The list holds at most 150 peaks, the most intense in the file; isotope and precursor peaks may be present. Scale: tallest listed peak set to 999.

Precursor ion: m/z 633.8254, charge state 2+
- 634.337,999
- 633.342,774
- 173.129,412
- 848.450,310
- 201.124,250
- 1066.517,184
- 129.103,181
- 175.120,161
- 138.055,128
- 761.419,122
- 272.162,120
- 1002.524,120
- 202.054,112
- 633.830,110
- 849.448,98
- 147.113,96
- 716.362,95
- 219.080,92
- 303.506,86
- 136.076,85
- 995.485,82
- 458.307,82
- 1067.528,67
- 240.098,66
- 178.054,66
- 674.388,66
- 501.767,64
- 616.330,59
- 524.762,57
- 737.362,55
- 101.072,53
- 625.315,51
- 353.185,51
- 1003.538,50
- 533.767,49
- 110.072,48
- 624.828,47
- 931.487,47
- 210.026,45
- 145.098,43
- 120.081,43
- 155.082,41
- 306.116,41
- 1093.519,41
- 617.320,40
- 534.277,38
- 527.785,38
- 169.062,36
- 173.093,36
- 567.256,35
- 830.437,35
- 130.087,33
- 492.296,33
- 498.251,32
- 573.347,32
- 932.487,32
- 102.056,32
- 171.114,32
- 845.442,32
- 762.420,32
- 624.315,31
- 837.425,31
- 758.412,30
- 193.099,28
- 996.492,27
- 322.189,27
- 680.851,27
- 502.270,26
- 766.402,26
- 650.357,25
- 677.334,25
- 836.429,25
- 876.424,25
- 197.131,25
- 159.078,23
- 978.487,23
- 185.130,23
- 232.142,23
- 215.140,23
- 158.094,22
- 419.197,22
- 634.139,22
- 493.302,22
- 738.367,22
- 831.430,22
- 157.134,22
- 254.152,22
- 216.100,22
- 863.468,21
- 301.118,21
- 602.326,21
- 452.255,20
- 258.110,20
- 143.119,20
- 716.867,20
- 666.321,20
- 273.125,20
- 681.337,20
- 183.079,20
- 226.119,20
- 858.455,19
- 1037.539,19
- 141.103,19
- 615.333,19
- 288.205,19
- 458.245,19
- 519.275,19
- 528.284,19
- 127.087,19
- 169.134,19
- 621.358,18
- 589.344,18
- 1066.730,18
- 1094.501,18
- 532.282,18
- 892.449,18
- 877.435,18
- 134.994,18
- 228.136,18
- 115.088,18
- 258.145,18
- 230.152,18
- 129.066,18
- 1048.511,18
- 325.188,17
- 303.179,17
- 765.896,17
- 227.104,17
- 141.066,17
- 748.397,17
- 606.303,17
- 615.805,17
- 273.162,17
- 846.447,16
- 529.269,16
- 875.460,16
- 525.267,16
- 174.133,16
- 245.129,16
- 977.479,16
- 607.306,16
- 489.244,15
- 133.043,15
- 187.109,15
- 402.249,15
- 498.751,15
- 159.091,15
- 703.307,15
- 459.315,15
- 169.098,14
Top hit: TVAM[+15.9949]SSTDGLIR (0.99)
PTMs: oxidation on M4; Elemental formula: C51H91N15O20S; Calculated monoisotopic mass: 1265.6286 Da; Error: +6.1 ppm; Bonds covered: 8 of 11; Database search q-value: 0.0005; Protein: ATP synthase subunit beta (atpD, A0ABT6TWT1); Observed mass: 1265.636 Da; Stretches of unproven order: T1-V2, T7-D8, G9-L10
Ion assignments: y1 = 175.120, y2 = 288.205, y4 = 458.307, y6 = 674.388, y7 = 761.419, y8 = 848.450, y9 = 995.485, y9^2+ = 498.251, y10 = 1066.517, y10^2+ = 533.767, b2 = 201.124, b3 = 272.162, b4 = 419.197, y1-NH3 = 158.094, y8-H2O = 830.437, y8-NH3 = 831.430, y9-CH4SO = 931.487, y9-H2O = 977.479, y9-H2O^2+ = 489.244, y10-CH4SO = 1002.524, y10-H2O = 1048.511, y10-CH4SO^2+ = 501.767, y10-H2O^2+ = 524.762, b3-H2O = 254.152, a2 = 173.129, precursor-NH3^2+ = 625.315, VA-CO internal = 143.119, VA internal = 171.114, AM[+15.9949] internal = 219.080, a2 isotope = 174.133, y4 isotope = 459.315, y9^2+ isotope = 498.751, y10-CH4SO^2+ isotope = 502.270, y10-H2O^2+ isotope = 525.267, y7 isotope = 762.420, y8 isotope = 849.448, y9-CH4SO isotope = 932.487, y9 isotope = 996.492, y10 isotope = 1067.528

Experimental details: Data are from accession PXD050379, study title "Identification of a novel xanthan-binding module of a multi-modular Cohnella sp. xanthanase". Source organism: Cohnella sp. A xanthan-degrading Cohnella sp. isolate from spoiled food thickener was grown on LB, glucose mineral medium or xanthan mineral medium. Culture supernatant secretomes (three biological replicates per medium) were compared by label-free proteomics to find xanthan-induced enzymes, leading to the xanthanase CspXan9 and its novel CBM66 xanthan-binding module. The sample: strain: 56 VKM B-36720; genome: JAZDQE000000000; material: culture supernatant (secretome); extract: in-gel tryptic digest. Digestion enzyme: trypsin. Acquisition: HCD on Q Exactive HF.